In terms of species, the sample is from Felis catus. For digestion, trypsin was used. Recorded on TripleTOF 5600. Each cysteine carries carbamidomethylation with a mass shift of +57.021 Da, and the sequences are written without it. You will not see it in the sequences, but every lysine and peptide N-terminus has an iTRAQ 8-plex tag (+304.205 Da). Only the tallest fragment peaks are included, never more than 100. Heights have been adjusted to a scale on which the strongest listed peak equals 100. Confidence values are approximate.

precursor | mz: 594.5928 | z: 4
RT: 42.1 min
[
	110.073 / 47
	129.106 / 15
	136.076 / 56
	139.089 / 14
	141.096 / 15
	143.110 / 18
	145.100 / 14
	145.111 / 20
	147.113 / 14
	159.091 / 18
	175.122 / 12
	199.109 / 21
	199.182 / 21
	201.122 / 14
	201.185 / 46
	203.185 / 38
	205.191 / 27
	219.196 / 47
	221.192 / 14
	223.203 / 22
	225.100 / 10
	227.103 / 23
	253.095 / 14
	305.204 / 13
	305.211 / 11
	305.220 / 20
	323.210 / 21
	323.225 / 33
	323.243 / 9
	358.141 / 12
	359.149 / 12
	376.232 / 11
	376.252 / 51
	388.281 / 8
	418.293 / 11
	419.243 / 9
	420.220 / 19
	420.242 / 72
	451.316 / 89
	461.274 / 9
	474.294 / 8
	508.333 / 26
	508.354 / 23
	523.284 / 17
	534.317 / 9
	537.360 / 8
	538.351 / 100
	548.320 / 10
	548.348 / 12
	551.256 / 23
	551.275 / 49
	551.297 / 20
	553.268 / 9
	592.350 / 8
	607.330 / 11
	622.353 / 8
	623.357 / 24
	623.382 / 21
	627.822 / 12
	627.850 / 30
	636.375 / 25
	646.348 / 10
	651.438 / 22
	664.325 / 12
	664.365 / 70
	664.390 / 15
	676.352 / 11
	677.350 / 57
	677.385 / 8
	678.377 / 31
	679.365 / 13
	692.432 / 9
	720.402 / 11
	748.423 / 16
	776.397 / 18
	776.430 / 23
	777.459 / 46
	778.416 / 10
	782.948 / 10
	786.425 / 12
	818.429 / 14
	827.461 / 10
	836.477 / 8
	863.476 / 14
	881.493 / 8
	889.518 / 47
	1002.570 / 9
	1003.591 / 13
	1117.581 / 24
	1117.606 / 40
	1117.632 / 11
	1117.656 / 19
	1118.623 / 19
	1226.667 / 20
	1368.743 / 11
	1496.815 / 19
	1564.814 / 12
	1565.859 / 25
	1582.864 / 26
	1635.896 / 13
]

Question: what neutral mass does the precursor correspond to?
2374.342 Da; that is (m/z − 1.00728) times 4.

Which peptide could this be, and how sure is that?
AWDVLLDHIQSAALSK
Reliability: confident

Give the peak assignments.
110.073 -> imm. H | 159.091 -> imm. W | 376.252 -> b1 | 451.316 -> y1 | 538.351 -> y2 | 627.850 -> b8++ | 651.438 -> y3 | 677.350 -> b3 | 678.377 -> y10-H2O++ | 748.423 -> b10++ | 776.430 -> b4 | 818.429 -> b12-H2O++ | 827.461 -> b12++ | 889.518 -> b5 | 1117.632 -> b7 | 1564.814 -> b11-H2O | 1565.859 -> b11-NH3 | 1582.864 -> b11 | 1635.896 -> b12-H2O

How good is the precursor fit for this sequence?
The computed m/z is 594.5940; the error is therefore -2.1 ppm.

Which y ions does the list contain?
y1, y2 and y3.

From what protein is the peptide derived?
Protein MON2 homolog (MON2, A0ABI7XLF8), residues 1143 to 1158.

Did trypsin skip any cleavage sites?
No.